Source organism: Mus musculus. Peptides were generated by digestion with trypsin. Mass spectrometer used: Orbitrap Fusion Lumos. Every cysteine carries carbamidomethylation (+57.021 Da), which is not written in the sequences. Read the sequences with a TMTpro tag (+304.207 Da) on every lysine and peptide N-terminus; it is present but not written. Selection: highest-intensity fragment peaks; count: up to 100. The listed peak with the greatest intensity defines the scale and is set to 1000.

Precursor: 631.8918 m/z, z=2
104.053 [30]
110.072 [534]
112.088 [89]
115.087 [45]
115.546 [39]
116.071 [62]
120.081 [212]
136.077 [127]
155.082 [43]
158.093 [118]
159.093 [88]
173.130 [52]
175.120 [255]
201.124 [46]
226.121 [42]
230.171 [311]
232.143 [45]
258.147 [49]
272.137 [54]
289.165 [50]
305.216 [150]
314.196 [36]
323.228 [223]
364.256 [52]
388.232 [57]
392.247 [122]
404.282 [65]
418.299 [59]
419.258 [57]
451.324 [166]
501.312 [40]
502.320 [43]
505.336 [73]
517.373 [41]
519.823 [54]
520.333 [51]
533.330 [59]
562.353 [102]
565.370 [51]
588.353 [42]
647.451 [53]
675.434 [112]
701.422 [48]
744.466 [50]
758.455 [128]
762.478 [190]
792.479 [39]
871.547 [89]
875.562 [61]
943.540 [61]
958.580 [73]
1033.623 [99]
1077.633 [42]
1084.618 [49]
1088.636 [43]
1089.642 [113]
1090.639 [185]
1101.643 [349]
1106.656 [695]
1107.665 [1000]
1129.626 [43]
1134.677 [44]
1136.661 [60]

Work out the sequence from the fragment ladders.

Precursor at m/z 631.8918 and 2+, hence neutral mass 1261.769 Da.

The y series goes from the C-terminus, and its starting value is water plus a proton (19.018):
y1 175.120: +156.102 = R
y2 232.143: +57.023 = G
y3 289.165: +57.022 = G
y4 388.232: +99.067 = V
y5 501.312: +113.080 = L/I
y6 588.353: +87.041 = S
y7 701.422: +113.069 = L/I
y8 758.455: +57.033 = G
y9 871.547: +113.092 = L/I
Mass difference, last y ion to MH+: 391.23 = S with the terminal +304.21

b ions read from the N-terminal end; the starting point is a proton (1.007):
b1 392.247: +391.240 = S with the terminal +304.21
b2 505.336: +113.089 = L/I
b3 562.353: +57.017 = G
b4 675.434: +113.081 = L/I
b5 762.478: +87.044 = S
b6 875.562: +113.084 = L/I

SLGISIVGGR matches; calculated mass 1261.768 Da. These steps cannot tell L from I.

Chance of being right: 99%
Assigned peaks:
112.088  Imm-R-NH3
158.093  y1-NH3
175.120  y1
232.143  y2
258.147  internal-GIS
272.137  y3-NH3
289.165  y3
305.216  whole tag
364.256  a1
388.232  y4
392.247  b1
501.312  y5
505.336  b2
562.353  b3
588.353  y6
675.434  b4
701.422  y7
744.466  b5-H2O
758.455  y8
762.478  b5
871.547  y9
875.562  b6